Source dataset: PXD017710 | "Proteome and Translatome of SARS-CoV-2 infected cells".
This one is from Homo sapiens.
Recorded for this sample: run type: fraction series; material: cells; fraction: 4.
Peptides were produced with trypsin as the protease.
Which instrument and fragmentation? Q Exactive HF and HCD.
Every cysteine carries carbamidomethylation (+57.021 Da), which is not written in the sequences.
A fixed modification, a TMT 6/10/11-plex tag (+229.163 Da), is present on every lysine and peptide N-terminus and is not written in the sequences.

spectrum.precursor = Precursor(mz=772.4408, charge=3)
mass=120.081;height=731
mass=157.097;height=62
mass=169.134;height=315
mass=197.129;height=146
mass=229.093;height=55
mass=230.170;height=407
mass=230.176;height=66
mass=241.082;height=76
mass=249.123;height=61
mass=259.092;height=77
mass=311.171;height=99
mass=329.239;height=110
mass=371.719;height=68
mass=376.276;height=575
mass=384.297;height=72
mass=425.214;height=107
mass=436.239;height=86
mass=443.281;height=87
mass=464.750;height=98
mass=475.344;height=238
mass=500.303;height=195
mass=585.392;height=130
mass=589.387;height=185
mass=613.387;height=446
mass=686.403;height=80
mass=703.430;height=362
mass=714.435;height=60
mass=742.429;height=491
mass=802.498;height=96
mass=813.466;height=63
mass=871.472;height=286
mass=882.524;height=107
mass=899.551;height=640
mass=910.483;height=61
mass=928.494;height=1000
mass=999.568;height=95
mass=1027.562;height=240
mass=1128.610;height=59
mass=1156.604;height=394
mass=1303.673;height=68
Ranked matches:
1) VNGLEEGVEFLPVNNVK [0.99]
Precursor error: +2.9 ppm; Explained intensity: 94%; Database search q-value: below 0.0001; Observed mass: 2314.301 Da
Labelled peaks: 376.28 y1, 475.34 y2, 589.39 y3, 703.43 y4, 802.50 y5, 899.55 y6, 329.24 b1, 443.28 b2, 500.30 b3, 613.39 b4, 742.43 b5, 871.47 b6, 928.49 b7, 1027.56 b8, 1156.60 b9, 1303.67 b10, 686.40 y4-NH3, 882.52 y6-NH3, 910.48 b7-H2O, 585.39 a4, 714.44 a5, 999.57 a8, 1128.61 a9, 157.10 int. GV, 169.13 int. PV-CO, 197.13 int. PV, 229.09 int. NN, 241.08 int. EE-H2O, 259.09 int. EE, 311.17 int. PVN, 425.21 int. PVNN, 120.08 imm(F), 230.17 cleaved tag